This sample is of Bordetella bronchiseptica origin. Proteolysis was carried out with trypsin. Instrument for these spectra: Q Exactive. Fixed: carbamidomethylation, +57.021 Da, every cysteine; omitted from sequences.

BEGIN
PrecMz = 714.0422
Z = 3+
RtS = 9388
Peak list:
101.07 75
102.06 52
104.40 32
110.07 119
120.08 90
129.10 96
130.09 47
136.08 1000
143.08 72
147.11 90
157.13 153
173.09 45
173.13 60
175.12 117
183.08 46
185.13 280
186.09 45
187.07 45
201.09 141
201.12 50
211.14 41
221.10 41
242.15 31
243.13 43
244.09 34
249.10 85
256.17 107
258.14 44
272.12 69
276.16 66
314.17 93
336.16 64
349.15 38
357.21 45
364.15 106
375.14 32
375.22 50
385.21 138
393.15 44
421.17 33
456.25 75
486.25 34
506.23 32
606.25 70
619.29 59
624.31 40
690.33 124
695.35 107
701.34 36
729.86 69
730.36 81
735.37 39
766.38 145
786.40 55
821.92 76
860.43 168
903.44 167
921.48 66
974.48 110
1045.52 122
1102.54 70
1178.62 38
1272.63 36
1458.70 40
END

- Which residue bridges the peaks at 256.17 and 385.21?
  They sit 129.04 apart, and that matches glutamate (E) (residue mass 129.04).

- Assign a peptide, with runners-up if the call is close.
  IAAELALGEGLQAHAASAQYR [almost certain]

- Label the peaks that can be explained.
  175.12 y1, 624.31 y5, 695.35 y6, 766.38 y7, 903.44 y8, 974.48 y9, 1102.54 y10, 1272.63 y12, 701.34 y13²⁺, 1458.70 y14, 729.86 y14²⁺, 786.40 y15²⁺, 821.92 y16²⁺, 185.13 b2, 256.17 b3, 385.21 b4, 157.13 a2, 357.21 a4, 143.08 internal-AA, 173.09 internal-AE-CO, 183.08 internal-AE-H2O, 187.07 internal-GE, 201.09 internal-AE, 242.15 internal-LQ, 243.13 internal-EL, 244.09 internal-GEG, 272.12 internal-AAE, 314.17 internal-AEL, 101.07 Imm-Q, 102.06 Imm-E, 110.07 Imm-H, 136.08 Imm-Y, 730.36 y14²⁺ isotope

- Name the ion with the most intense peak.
  m/z 136.08 is identified as Imm-Y, representing the immonium ion of tyrosine.

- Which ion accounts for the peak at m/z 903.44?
  Ion y8 is the peak at m/z 903.44: the last 8 residues (HAASAQYR), charge 1+.